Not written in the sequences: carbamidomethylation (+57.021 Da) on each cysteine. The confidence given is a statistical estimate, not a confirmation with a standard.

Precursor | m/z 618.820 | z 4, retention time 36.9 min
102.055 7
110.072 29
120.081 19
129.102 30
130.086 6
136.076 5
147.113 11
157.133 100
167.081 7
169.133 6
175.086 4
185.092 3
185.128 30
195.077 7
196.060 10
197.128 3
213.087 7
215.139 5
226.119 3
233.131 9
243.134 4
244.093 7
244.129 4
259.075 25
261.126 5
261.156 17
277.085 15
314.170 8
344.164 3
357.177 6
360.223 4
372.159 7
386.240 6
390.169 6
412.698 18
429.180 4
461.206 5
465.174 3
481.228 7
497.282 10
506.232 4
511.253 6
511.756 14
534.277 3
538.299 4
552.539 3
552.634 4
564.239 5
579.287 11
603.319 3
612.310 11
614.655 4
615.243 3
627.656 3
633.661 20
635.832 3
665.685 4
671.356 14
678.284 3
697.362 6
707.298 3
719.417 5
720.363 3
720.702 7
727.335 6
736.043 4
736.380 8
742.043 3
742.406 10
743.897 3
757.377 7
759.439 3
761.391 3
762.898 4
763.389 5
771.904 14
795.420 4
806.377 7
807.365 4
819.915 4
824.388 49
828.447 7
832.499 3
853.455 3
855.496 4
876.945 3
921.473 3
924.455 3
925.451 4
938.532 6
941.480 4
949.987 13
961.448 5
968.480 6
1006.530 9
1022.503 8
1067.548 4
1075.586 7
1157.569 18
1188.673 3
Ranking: {"AIEM[Oxidation]LGGELGSKIPVHPN[Deamidated]DHVNK": "99%"}
Intensity explained: 74%
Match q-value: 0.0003
Protein match: Fumarate hydratase, mitochondrial (FH, P07954)
Taxon: Homo sapiens
Observed mass: 2471.251 Da
Residues the ladder does not order: A1-I2, G7-E8, G10-K12, P14-V15
Peak identities: Imm-E = 102.055 | Imm-H = 110.072 | y1-H2O = 129.102 | y1-NH3 = 130.086 | y1 = 147.113 | a2 = 157.133 | internal-PV-CO = 169.133 | internal-PN[Deamidated]-CO = 185.092 | b2 = 185.128 | internal-PV = 197.128 | internal-PN[Deamidated] = 213.087 | internal-IE-CO = 215.139 | internal-M[Oxidation]L-CO = 233.131 | internal-IE = 243.134 | internal-GGE = 244.093 | y2-NH3 = 244.129 | internal-EM[Oxidation]-H2O = 259.075 | internal-M[Oxidation]L = 261.126 | y2 = 261.156 | internal-EM[Oxidation] = 277.085 | b3 = 314.170 | internal-LGGE = 357.177 | y3 = 360.223 | internal-IEM[Oxidation]-H2O = 372.159 | internal-LGSK = 386.240 | internal-IEM[Oxidation] = 390.169 | y7 2+ = 412.698 | b4 = 461.206 | internal-HPN[Deamidated]D = 465.174 | y8 2+ = 481.228 | y4 = 497.282 | y15 3+ = 552.634 | internal-PN[Deamidated]DHV = 564.239 | y10 2+ = 579.287 | y5 = 612.310 | y17 3+ = 614.655 | y18 3+ = 633.661 | y11 2+ = 635.832 | y19 3+ = 671.356 | internal-PN[Deamidated]DHVN = 678.284 | y20 3+ = 720.363 | y20 3+ isotope = 720.702 | y6 = 727.335 | y14-H2O 2+ = 762.898 | y21 3+ = 763.389 | y14 2+ = 771.904 | y7-H2O = 806.377 | y7-NH3 = 807.365 | y7 = 824.388 | y15 2+ = 828.447 | y17 2+ = 921.473 | y18-NH3 2+ = 941.480 | y18 2+ = 949.987 | y8 = 961.448 | y19 2+ = 1006.530 | y10 = 1157.569

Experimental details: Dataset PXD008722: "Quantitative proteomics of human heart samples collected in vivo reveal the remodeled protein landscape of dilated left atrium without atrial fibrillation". Sample source (organism): Homo sapiens. Experimental condition: material: right atrium biopsy; clinical group: mitral valve regurgitation; fraction: 9. Protein digestion was performed with trypsin. For these measurements the instrument was Q Exactive and fragmentation was done by HCD.